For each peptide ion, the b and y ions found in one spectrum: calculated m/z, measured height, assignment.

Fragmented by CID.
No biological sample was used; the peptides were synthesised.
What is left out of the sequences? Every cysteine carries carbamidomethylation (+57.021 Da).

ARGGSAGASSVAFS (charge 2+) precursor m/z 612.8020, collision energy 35
228.146: 1.5 = b2
253.118: 17.9 = y2
279.143: 0.1 = b7^2
285.167: 0.2 = b3
314.662: 0.3 = b8^2
324.155: 5.7 = y3
342.188: 0.4 = b4
358.178: 0.5 = b9^2
423.224: 2.8 = y4
429.220: 2.1 = b5
451.228: 6.5 = b11^2
486.746: 33.7 = b12^2
500.258: 3.8 = b6
510.256: 9.5 = y5
557.279: 2.8 = b7
560.281: 100.0 = b13^2
577.283: 1.4 = y13^2
597.288: 4.7 = y6
628.316: 10.8 = b8
668.325: 0.9 = y7
715.348: 7.3 = b9
725.346: 2.1 = y8
796.384: 1.4 = y9
802.380: 6.6 = b10
883.416: 1.0 = y10
901.449: 41.6 = b11
940.437: 0.2 = y11
972.486: 55.3 = b12
997.458: 2.1 = y12
1119.554: 0.4 = b13

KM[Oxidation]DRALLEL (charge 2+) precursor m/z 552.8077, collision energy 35
261.145: 4.0 = y2
274.136: 0.2 = b4^2
276.138: 2.0 = b2
357.729: 1.6 = y6^2
366.197: 5.1 = b6^2
374.229: 3.5 = y3
391.165: 12.7 = b3
415.243: 0.2 = y7^2
422.739: 37.5 = b7^2
487.260: 100.0 = b8^2
487.313: 100.0 = y4
488.760: 1.2 = y8^2
547.266: 0.8 = b4
558.350: 0.1 = y5
618.303: 1.8 = b5
714.451: 8.3 = y6
731.387: 11.2 = b6
829.478: 8.6 = y7
844.471: 21.6 = b7
973.514: 2.3 = b8
976.513: 19.1 = y8

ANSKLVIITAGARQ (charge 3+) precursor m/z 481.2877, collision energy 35
147.076: 3.7 = y1
152.092: 0.2 = y2^2
186.087: 0.8 = b2
201.111: 0.3 = b4^2
216.122: 0.4 = y4^2
251.640: 4.1 = y5^2
273.119: 0.2 = b3
302.164: 16.3 = y6^2
303.178: 3.2 = y2
307.187: 0.6 = b6^2
358.706: 9.8 = y7^2
363.729: 2.9 = b7^2
374.215: 10.2 = y3
401.214: 2.8 = b4
415.248: 2.3 = y8^2
420.271: 16.9 = b8^2
431.236: 100.0 = y4
464.782: 1.3 = y9^2
470.795: 24.7 = b9^2
502.273: 23.1 = y5
506.314: 37.7 = b10^2
514.298: 1.6 = b5
521.324: 1.6 = y10^2
534.824: 14.7 = b11^2
570.343: 5.5 = b12^2
585.372: 2.1 = y11^2
603.321: 20.2 = y6
613.367: 4.2 = b6
628.888: 4.3 = y12^2
648.393: 49.2 = b13^2
716.405: 2.0 = y7
726.451: 12.6 = b7
829.489: 0.4 = y8
839.535: 9.4 = b8
940.583: 1.9 = b9
1011.620: 0.1 = b10
1041.641: 0.1 = y10
1068.641: 0.1 = b11

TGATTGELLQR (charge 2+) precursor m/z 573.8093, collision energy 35
175.119: 5.4 = y1
230.114: 11.3 = b3
303.178: 26.0 = y2
329.698: 0.5 = y5^2
331.161: 14.5 = b4
358.208: 0.1 = y6^2
408.732: 2.8 = y7^2
416.262: 31.9 = y3
432.209: 11.2 = b5
459.256: 12.2 = y8^2
489.230: 3.4 = b6
494.775: 14.2 = y9^2
523.285: 3.2 = y10^2
529.346: 28.4 = y4
618.273: 6.8 = b7
658.388: 17.2 = y5
715.410: 100.0 = y6
731.357: 12.1 = b8
816.457: 77.2 = y7
844.441: 13.7 = b9
917.505: 39.6 = y8
972.500: 12.9 = b10
988.542: 6.1 = y9
1045.564: 0.7 = y10

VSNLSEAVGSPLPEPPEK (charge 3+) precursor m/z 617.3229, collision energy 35
187.108: 11.6 = b2
276.155: 6.5 = y2
300.155: 2.3 = y5^2
301.151: 17.4 = b3
348.682: 69.4 = y6^2
373.208: 3.0 = y3
405.224: 11.2 = y7^2
414.235: 55.2 = b4
453.750: 10.7 = y8^2
470.261: 44.4 = y4
497.266: 6.3 = y9^2
501.267: 12.0 = b5
525.777: 6.9 = y10^2
575.311: 6.0 = y11^2
599.304: 56.1 = y5
610.830: 5.5 = y12^2
630.309: 13.3 = b6
675.351: 5.1 = y13^2
696.356: 100.0 = y6
701.346: 25.6 = b7
718.867: 47.5 = y14^2
775.409: 20.5 = y15^2
800.415: 28.8 = b8
809.440: 22.1 = y7
832.430: 60.3 = y16^2
875.947: 32.2 = y17^2
906.493: 5.2 = y8
944.468: 3.5 = b10
993.525: 1.5 = y9
1041.521: 0.4 = b11
1050.547: 3.1 = y10
1154.605: 1.3 = b12
1380.701: 0.3 = b14

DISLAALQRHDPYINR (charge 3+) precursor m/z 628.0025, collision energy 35
175.119: 0.1 = y1
229.118: 3.7 = b2
283.158: 0.1 = y4^2
289.162: 0.5 = y2
316.150: 3.5 = b3
331.685: 1.7 = y5^2
389.198: 0.8 = y6^2
402.246: 1.0 = y3
429.234: 1.2 = b4
457.728: 0.9 = y7^2
484.780: 0.5 = b9^2
500.271: 2.6 = b5
535.778: 4.5 = y8^2
553.309: 7.8 = b10^2
565.309: 1.4 = y4
571.309: 2.7 = b6
599.807: 11.6 = y9^2
610.823: 72.0 = b11^2
656.349: 11.9 = y10^2
662.362: 59.5 = y5
684.393: 1.1 = b7
691.868: 27.7 = y11^2
727.387: 49.0 = y12^2
740.881: 2.6 = b13^2
777.389: 3.5 = y6
783.929: 14.8 = y13^2
797.423: 1.2 = b14^2
812.451: 1.7 = b8
827.445: 100.0 = y14^2
854.444: 2.0 = b15^2
883.987: 0.2 = y15^2
914.448: 1.6 = y7
968.552: 2.0 = b9
1070.549: 0.9 = y8
1105.611: 0.2 = b10
1220.638: 0.9 = b11
1311.692: 0.1 = y10
1480.754: 0.1 = b13